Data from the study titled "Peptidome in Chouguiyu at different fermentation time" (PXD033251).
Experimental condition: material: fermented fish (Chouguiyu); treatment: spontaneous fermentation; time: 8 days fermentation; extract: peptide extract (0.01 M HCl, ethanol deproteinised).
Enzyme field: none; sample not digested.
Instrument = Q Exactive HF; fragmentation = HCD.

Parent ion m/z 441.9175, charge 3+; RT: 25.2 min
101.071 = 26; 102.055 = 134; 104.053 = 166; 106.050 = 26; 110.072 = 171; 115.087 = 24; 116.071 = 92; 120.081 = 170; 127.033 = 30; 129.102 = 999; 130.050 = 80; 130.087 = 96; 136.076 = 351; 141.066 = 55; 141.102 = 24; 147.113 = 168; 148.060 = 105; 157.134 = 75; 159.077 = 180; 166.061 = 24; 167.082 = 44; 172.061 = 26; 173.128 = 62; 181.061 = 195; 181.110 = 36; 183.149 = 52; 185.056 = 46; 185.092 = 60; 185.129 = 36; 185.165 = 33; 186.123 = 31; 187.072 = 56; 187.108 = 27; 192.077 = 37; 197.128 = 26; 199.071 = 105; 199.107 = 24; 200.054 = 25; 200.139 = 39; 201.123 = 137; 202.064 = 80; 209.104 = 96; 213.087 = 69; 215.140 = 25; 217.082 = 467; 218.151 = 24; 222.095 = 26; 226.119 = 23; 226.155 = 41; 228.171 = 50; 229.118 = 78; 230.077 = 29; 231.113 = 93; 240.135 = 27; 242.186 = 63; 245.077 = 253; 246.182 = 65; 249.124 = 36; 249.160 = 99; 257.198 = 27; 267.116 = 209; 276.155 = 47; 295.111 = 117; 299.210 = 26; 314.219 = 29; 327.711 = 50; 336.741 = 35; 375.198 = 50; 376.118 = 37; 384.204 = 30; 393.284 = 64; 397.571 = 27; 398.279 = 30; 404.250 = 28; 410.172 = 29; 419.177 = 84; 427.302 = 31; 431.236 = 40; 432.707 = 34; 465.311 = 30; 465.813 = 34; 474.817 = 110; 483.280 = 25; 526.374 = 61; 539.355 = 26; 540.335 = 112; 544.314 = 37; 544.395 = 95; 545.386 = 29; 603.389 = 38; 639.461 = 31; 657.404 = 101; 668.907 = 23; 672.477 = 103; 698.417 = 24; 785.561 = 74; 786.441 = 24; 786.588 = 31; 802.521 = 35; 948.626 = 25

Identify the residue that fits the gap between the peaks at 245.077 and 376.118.
They sit 131.041 apart, and that matches methionine (M) (residue mass 131.040).

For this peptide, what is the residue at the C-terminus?
The residue is lysine (K).

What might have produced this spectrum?
DEMYLKGKLVK
Probability correct: 99%
Could also be: n/a

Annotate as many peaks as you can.
y1-H2O = 129.102 | a2 = 217.082 | immonium Y = 136.076 | b2 = 245.077 | y1 = 147.113 | immonium M = 104.053 | immonium E = 102.055 | y9(2+) = 540.335 | y8(2+) = 474.817 | y6 = 672.477 | y1-NH3 = 130.087 | y7 = 785.561 | y2 = 246.182 | y7(2+) = 393.284 | y2-H2O = 228.171 | b3 = 376.118 | y6(2+) = 336.741 | int LKGK = 427.302 | int GKLV = 398.279 | int KGK = 314.219 | int LKG = 299.210 | y8 = 948.626

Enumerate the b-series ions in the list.
b2 and b3.

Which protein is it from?
Fast skeletal muscle myosin heavy chain isoform 2 (G0YU49), residues 44 to 54 (other genes whose proteins hold it: 4).

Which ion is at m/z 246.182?
m/z 246.182 is labelled y2, which refers to the last 2 residues (VK), charge 1+.